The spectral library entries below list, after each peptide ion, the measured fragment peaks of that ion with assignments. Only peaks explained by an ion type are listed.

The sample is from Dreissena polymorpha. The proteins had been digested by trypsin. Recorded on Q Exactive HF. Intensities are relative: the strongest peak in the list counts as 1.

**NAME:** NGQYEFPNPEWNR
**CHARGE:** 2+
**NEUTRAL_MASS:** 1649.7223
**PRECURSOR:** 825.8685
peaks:
[120.081, 0.39] (immonium F),
[136.076, 0.30] (immonium Y),
[172.073, 0.14] (b2),
[175.119, 0.17] (y1),
[186.088, 0.10] (internal GQ),
[212.103, 0.09] (internal PN),
[282.118, 0.08] (b3-H2O),
[283.105, 0.18] (b3-NH3),
[289.161, 0.07] (y2),
[293.113, 0.09] (internal YE),
[300.131, 0.35] (b3),
[463.191, 0.08] (b4),
[475.240, 0.17] (y3),
[701.338, 0.28] (y5),
[895.410, 0.08] (y7-NH3),
[912.433, 1.00] (y7),
[1059.501, 0.45] (y8),
[1188.548, 0.28] (y9),
[1351.612, 0.28] (y10)
$$$$
Estimated confidence: 99%

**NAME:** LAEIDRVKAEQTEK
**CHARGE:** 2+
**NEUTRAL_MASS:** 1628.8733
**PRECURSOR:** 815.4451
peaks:
[129.102, 0.45] (y1-H2O),
[130.086, 0.18] (y1-NH3),
[147.113, 0.40] (y1),
[157.133, 0.41] (a2),
[185.128, 0.59] (b2),
[258.145, 0.37] (y2-H2O),
[276.155, 0.30] (y2),
[314.171, 0.52] (b3),
[377.203, 0.76] (y3),
[487.251, 0.20] (y4-H2O),
[488.237, 0.29] (y4-NH3),
[505.261, 0.33] (y4),
[544.809, 0.35] (y9^2),
[634.305, 0.21] (y5),
[658.863, 0.27] (y11^2),
[687.333, 0.09] (y6-H2O),
[698.380, 0.33] (b6),
[705.339, 0.40] (y6),
[742.393, 0.25] (b13^2),
[758.904, 0.10] (y13^2),
[797.451, 0.35] (b7),
[806.439, 1.00] (prec-H2O^2),
[925.549, 0.63] (b8),
[978.567, 0.10] (b9-H2O),
[996.574, 0.32] (b9),
[1088.605, 0.20] (y9),
[1125.622, 0.83] (b10),
[1203.620, 0.20] (y10),
[1225.693, 0.11] (a11),
[1253.681, 0.61] (b11),
[1336.718, 0.10] (b12-H2O),
[1354.719, 0.22] (b12),
[1483.767, 0.19] (b13)
$$$$
Estimated confidence: 99%

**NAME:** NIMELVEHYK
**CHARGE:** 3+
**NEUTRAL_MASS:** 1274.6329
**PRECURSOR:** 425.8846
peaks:
[102.055, 0.13] (immonium E),
[104.053, 0.45] (immonium M),
[110.071, 0.49] (immonium H),
[129.102, 0.21] (y1-H2O),
[136.076, 0.21] (immonium Y),
[147.113, 0.14] (y1),
[200.139, 1.00] (a2),
[228.134, 0.13] (b2),
[233.096, 0.33] (internal ME-CO),
[249.098, 0.16] (internal EH-H2O),
[261.090, 0.33] (internal ME),
[267.107, 0.23] (internal EH),
[273.134, 0.11] (internal HY-CO),
[301.130, 0.16] (internal HY),
[310.176, 0.23] (y2),
[338.177, 0.13] (y5^2),
[366.178, 0.13] (internal VEH),
[430.172, 0.13] (internal EHY),
[447.233, 0.26] (y3),
[479.261, 0.06] (internal LVEH),
[558.267, 0.16] (y4-H2O),
[576.275, 0.24] (y4),
[675.345, 0.20] (y5),
[788.433, 0.23] (y6),
[917.471, 0.12] (y7)
$$$$
Estimated confidence: 99%